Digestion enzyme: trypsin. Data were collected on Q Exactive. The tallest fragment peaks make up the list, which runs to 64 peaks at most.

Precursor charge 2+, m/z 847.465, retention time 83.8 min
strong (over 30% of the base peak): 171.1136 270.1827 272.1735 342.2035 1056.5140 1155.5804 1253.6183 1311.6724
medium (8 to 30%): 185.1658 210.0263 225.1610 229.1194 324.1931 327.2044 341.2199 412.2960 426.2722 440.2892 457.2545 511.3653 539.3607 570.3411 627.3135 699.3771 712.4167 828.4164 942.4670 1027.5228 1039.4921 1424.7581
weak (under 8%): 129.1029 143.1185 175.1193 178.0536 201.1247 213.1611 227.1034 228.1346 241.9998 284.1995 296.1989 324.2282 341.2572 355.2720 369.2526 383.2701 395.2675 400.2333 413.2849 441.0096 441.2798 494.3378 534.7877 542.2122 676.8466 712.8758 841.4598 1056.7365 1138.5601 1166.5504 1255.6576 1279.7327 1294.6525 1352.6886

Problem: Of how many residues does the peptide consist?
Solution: Number of residues: 16.

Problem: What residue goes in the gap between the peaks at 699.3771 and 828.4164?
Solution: Gap: 129.0393 | Match: glutamate (E) | Residue mass: 129.0426

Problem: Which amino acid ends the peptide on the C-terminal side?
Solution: R, arginine.

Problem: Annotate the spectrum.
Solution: 175.1193: y1+, 272.1735: y2+, 400.2333: y3+, 457.2545: y4+, 570.3411: y5+, 699.3771: y6+, 828.4164: y7+, 942.4670: y8+, 1056.5140: y9+, 1155.5804: y10+, 1311.6724: y12+, 1424.7581: y13+, 712.8758: y13++, 171.1136: b2+, 270.1827: b3+, 383.2701: b4+, 440.2892: b5+, 539.3607: b6+, 1039.4921: y9-NH3+, 1138.5601: y10-NH3+, 1294.6525: y12-NH3+, 143.1185: a2+, 355.2720: a4+, 412.2960: a5+, 511.3653: a6+, 185.1658: internal VI-CO, 213.1611: internal VI, 284.1995: internal AVI, 341.2199: internal AVIG, 369.2526: internal VIGV

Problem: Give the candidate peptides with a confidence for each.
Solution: VAVIGVVNNEELGQPR [high, 99%]

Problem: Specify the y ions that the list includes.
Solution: y1, y2, y3, y4, y5, y6, y7, y8, y9, y10, y12 and y13.